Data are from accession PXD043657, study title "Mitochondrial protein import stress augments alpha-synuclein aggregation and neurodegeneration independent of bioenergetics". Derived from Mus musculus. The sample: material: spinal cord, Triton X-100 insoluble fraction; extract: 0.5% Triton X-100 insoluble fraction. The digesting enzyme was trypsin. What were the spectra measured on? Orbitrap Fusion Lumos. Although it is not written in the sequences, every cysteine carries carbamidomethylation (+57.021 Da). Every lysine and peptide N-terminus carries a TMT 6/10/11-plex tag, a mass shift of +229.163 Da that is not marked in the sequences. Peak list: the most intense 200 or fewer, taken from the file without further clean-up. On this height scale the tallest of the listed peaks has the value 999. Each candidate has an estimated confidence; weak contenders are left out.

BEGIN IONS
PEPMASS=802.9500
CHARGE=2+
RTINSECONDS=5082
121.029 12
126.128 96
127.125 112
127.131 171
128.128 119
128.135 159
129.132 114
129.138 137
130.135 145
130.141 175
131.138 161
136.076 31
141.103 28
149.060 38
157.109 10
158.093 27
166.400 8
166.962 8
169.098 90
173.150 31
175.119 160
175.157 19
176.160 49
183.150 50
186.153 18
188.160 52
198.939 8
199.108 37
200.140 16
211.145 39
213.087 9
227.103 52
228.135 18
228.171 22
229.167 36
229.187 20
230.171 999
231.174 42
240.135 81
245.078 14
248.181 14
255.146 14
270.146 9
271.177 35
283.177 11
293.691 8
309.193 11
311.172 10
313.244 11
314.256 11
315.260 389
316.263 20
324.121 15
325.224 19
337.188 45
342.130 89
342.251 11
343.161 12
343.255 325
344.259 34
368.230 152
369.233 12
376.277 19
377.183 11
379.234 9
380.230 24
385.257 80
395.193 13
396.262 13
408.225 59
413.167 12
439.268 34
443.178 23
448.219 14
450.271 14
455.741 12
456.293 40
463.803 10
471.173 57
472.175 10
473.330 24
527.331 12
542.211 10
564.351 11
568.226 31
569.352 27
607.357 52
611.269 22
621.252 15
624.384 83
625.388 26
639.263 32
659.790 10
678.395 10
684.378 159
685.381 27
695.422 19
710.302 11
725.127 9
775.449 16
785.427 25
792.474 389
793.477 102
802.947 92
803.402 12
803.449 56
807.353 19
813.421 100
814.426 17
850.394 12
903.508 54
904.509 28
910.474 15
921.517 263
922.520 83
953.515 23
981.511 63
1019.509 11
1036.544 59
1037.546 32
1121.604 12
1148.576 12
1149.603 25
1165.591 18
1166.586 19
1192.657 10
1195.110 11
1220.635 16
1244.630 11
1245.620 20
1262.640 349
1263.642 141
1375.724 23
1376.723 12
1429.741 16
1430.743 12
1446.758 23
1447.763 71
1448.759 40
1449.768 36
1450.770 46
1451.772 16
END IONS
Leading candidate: LPEDEPAPAAPLR
Match confidence: very strong, 99%
Mods: only the fixed ones
Chemical formula: C69[13C]4H118N17[15N]O22
Calculated mass: 1603.8773 Da
Error: +5.1 ppm
Bond coverage: 11 of 12
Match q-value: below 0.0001
Measured neutral mass: 1603.885 Da
Residues the ladder does not order: P11-L12
Fragment annotation: tag reporter (126.128); tag reporter (127.125); tag reporter (127.131); tag reporter (128.128); tag reporter (128.135); tag reporter (129.132); tag reporter (129.138); tag reporter (130.135); tag reporter (130.141); tag reporter (131.138); PA-CO internal (141.103); y1-H2O (157.109); y1-NH3 (158.093); PA internal (169.098); y1 (175.119); PL-CO internal (183.150); PE-CO internal (199.108); PL internal (211.145); PE internal (227.103); tag ion (230.171); tag ion isotope (231.174); APA internal (240.135); ED internal (245.078); y2-NH3 (271.177); APAA internal (311.172); a1 (315.260); a1 isotope (316.263); PED-H2O internal (324.121); PAPA internal (337.188); PED internal (342.130); b1 (343.255); b1 isotope (344.259); y3-NH3 (368.230); y3-NH3 isotope (369.233); y3 (385.257); EPAP internal (395.193); PAPAA internal (408.225); DEPA internal (413.167); y4-NH3 (439.268); PAAPL internal (450.271); y4 (456.293); PEDE internal (471.173); PEDE internal isotope (472.175); y5 (527.331); PEDEP internal (568.226); b3 (569.352); y6-NH3 (607.357); y6 (624.384); y6 isotope (625.388); PEDEPA internal (639.263); y7-NH3 (678.395); b4 (684.378); b4 isotope (685.381); y7 (695.422); y8-NH3 (775.449); a5 (785.427); y8 (792.474); y8 isotope (793.477); precursor 2+ (802.947); precursor 2+ isotope (803.449); b5 (813.421); b5 isotope (814.426); y9-H2O (903.508); y9-H2O isotope (904.509); b6 (910.474); y9 (921.517); y9 isotope (922.520); a7 (953.515); b7 (981.511); y10-NH3 (1019.509); y10 (1036.544); y10 isotope (1037.546); a9 (1121.604); b9 (1149.603); y11 (1165.591); y11 isotope (1166.586); b10 (1220.635); y12-H2O (1244.630); y12-NH3 (1245.620); y12 (1262.640); y12 isotope (1263.642)